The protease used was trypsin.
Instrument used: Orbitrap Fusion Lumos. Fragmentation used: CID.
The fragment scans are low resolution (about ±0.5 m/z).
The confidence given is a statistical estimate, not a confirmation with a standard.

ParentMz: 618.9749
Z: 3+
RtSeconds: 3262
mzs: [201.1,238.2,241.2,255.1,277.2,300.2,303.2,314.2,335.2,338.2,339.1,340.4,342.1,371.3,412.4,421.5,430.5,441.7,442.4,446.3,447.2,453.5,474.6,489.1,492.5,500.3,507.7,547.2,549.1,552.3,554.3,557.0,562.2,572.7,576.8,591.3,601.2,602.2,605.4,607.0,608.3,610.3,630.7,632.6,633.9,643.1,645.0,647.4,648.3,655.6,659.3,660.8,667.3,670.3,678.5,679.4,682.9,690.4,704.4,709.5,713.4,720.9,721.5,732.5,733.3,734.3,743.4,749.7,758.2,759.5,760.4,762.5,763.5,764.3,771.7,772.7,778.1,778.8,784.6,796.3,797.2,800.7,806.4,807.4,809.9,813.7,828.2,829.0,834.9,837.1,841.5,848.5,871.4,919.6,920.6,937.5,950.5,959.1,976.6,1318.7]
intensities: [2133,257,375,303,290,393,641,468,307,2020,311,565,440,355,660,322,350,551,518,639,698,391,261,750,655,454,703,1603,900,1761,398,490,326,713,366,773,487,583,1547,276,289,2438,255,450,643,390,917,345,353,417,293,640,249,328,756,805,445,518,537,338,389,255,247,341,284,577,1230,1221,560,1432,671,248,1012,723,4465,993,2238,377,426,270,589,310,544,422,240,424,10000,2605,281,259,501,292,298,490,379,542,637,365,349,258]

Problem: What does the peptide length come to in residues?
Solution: Residues: 16.

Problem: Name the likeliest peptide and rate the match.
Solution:
1. TVIGEFTTTFPHADYR - 0.99

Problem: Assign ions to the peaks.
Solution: 828.2 is y14++; 771.7 is y13++; 201.1 is b2; 338.2 is y2; 552.3 is y14+++; 759.5 is b14++; 549.1 is b10++; 950.5 is b9; 314.2 is b3; 500.3 is b5; 371.3 is b4; 647.4 is b6

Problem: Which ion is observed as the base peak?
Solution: The ion y14++ gives the peak at m/z 828.2; it corresponds to the last 14 residues (IGEFTTTFPHADYR), charge 2+.

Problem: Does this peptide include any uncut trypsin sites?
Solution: It has none.

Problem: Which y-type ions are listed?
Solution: y2, y13 and y14.